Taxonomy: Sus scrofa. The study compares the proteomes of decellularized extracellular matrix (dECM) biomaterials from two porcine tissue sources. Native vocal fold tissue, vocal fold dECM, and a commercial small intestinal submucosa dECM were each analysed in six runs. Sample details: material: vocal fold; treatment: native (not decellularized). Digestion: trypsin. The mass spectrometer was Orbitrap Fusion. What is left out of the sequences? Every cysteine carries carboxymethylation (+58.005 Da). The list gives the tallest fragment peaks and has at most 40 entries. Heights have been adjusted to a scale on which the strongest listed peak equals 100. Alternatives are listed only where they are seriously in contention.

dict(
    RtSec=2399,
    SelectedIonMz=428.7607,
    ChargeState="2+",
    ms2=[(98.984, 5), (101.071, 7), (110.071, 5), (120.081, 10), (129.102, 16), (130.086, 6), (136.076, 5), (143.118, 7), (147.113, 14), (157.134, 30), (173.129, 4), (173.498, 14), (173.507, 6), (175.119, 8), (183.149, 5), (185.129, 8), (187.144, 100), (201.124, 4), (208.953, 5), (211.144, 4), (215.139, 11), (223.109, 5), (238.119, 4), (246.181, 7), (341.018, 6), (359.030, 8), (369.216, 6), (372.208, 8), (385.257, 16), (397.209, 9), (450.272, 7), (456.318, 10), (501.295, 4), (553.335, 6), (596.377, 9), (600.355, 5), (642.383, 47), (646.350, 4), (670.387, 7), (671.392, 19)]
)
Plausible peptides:
  TLAS[+27.9949]PLVK | 0.90
Mods: formylation on S4
Formula: C39H69N9O12
Monoisotopic mass: 855.5066 Da
Mass error: +0.3 ppm
Annotation: y1-H2O (129.102), y1-NH3 (130.086), y1 (147.113), internal-LA-CO (157.134), internal-PL-CO (183.149), internal-LA (185.129), a2 (187.144), internal-PL (211.144), b2 (215.139), y2 (246.181), internal-LAS[+27.9949]P (397.209), y4 (456.318), y5-H2O (553.335), y6 (642.383)